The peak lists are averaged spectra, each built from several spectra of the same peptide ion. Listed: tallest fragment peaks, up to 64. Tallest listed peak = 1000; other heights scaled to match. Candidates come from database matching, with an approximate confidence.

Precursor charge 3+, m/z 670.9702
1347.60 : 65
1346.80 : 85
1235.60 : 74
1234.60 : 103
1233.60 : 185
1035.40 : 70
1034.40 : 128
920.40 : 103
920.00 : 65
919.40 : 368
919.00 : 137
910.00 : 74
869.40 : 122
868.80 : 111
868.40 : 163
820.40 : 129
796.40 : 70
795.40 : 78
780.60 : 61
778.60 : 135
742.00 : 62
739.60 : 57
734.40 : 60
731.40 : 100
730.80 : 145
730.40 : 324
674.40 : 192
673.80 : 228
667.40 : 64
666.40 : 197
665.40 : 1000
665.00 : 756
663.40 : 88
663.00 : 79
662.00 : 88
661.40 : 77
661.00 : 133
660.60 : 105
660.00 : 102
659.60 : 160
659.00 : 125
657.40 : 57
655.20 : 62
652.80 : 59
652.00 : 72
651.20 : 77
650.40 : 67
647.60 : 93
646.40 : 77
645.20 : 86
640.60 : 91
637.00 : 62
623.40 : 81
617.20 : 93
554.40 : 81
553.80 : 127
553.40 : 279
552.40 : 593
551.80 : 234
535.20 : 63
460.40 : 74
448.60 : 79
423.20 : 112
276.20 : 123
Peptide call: FPDDSEEVDAQLLEM[Oxidation]TR
Match confidence: 99%
Next best: n/a
Monoisotopic mass: 2009.8888 Da
Bond coverage: 10 of 16
Order not fixed by the main ion series: F1-E6, A10-Q11
Peak identities: 276.20 [y(2)], 423.20 [y(3)], 460.40 [b(8)++], 535.20 [y(4)-NH3], 552.40 [y(4)], 617.20 [b(11)++], 661.00 [y(11)++], 665.40 [y(5)], 666.40 [y(5) M+1], 673.80 [b(12)++], 730.40 [b(13)++], 778.60 [y(6)], 820.40 [b(7)], 868.40 [b(15)++], 910.00 [b(16)-H2O++], 919.00 [b(16)++], 1034.40 [b(9)], 1035.40 [b(9) M+1], 1233.60 [b(11)], 1234.60 [b(11) M+1], 1346.80 [b(12)]

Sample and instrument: The analysed material came from Danio rerio. Frag. method: CID. Fragments were measured at unit resolution, so match them within 0.5 m/z.